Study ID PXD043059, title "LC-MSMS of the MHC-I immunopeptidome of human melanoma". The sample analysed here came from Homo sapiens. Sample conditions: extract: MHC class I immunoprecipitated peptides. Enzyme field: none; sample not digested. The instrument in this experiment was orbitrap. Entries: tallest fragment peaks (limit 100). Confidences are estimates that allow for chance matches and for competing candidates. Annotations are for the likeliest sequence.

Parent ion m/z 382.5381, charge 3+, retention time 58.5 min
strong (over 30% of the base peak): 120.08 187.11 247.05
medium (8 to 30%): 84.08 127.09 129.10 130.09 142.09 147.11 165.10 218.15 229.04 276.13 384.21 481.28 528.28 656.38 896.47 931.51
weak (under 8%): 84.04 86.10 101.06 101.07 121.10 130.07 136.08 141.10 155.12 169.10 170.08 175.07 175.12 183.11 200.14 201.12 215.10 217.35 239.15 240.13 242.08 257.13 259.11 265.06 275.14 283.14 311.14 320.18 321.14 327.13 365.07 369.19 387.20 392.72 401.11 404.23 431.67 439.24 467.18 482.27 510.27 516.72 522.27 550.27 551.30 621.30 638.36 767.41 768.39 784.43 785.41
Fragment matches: imm Q-NH3 (84.04); imm K-NH3 (84.08); imm Q (101.07); imm F (120.08); y1-H2O (129.10); y1-NH3 (130.09); imm Y (136.08); y1 (147.11); a2 (187.11); y2-H2O (200.14); y2-NH3 (201.12); b2 (215.10); y2 (218.15); int. FQ (276.13); int. FY-CO (283.14); int. FY (311.14); y5-NH3^2+ (320.18); y6-NH3^2+ (384.21); y6^2+ (392.72); int. FQK (404.23); int. KFY (439.24); y4-H2O (510.27); y4 (528.28); int. FQKF (551.30); y5 (656.38); y6-NH3 (767.41); y6 (784.43); y7 (931.51)
What it could be:
1. DVFQKFYAK (0.99)
PTMs: none; Monoisotopic mass: 1144.5917 Da; Error: +0.7 ppm; Intensity explained: 65%; Bond coverage: 6 of 8; Species: Homo sapiens